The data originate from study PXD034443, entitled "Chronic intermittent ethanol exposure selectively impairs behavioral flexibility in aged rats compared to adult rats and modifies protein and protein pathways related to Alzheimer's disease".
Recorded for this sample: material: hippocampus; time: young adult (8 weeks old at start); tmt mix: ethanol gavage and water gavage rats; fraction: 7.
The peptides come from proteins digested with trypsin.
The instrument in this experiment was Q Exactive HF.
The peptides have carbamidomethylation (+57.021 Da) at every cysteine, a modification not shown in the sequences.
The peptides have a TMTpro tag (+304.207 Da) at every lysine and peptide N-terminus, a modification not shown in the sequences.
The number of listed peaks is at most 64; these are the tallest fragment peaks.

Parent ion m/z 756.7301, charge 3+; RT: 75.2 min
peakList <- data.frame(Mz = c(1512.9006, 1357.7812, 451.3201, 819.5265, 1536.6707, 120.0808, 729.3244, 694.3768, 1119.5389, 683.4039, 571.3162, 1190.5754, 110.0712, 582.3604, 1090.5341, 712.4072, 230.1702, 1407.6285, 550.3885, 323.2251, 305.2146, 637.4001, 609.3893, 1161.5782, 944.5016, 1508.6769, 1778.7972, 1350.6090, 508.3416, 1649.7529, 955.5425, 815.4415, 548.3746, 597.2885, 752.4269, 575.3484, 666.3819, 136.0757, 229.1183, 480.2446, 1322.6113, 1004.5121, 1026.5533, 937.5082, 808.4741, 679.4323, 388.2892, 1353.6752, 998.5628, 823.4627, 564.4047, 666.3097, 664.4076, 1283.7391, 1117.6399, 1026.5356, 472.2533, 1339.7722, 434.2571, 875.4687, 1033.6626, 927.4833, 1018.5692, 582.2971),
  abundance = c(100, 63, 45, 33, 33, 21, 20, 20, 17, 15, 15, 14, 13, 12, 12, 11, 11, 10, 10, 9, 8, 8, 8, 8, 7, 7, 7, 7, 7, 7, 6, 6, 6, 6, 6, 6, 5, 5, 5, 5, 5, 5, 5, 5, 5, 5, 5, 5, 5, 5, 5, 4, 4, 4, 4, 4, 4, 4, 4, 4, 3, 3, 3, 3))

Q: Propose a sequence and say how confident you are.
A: EHIMQM[+15.9949]LQNADWK
Conf.: near certain, 98%

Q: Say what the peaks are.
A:
ion	m/z
imm. H	110.0712
tag ion	305.2146
b1	434.2571
y1	451.3201
b5++	472.2533
b2	571.3162
y2	637.4001
y3	752.4269
b4	815.4415
y4	823.4627
y5	937.5082
b6-CH4SO	1026.5356
b6	1090.5341